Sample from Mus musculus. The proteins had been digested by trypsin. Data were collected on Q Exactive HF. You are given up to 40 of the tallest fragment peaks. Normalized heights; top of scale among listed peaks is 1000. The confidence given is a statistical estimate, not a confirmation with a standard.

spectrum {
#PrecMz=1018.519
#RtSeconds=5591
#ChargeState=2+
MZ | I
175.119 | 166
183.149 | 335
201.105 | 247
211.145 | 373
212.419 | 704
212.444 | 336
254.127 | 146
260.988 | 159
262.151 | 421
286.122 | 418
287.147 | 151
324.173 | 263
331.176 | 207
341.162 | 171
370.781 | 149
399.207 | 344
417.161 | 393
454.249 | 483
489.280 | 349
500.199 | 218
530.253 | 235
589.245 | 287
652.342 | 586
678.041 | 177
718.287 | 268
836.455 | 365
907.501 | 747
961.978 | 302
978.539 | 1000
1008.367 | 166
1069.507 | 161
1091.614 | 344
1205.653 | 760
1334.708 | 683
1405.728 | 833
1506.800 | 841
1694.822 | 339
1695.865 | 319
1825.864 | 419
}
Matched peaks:
- 175.119: y1
- 183.149: a2
- 211.145: b2
- 262.151: y2
- 286.122: int PMG
- 324.173: b3-H2O
- 399.207: b4
- 417.161: int PMGM
- 489.280: y4
- 530.253: b5
- 589.245: int PMGMTA
- 652.342: y5
- 836.455: y6
- 907.501: y7
- 961.978: y17 2+
- 978.539: y8
- 1091.614: y9
- 1205.653: y10
- 1334.708: y11
- 1405.728: y12
- 1506.800: y13
- 1694.822: y15
- 1825.864: y16
Proposed sequence: LPMGMTAENLAAK(prop)YNISR, 90%
PTMs: propionylation on K13 | Elemental formula: C88H146N24O27S2 | Bond coverage: 16 of 17 | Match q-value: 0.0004 | Protein: 3-ketoacyl-CoA thiolase, mitochondrial (Acaa2, Q8BWT1) | Protein positions: 159-176 | Species: Mus musculus | Observed mass: 2035.023 Da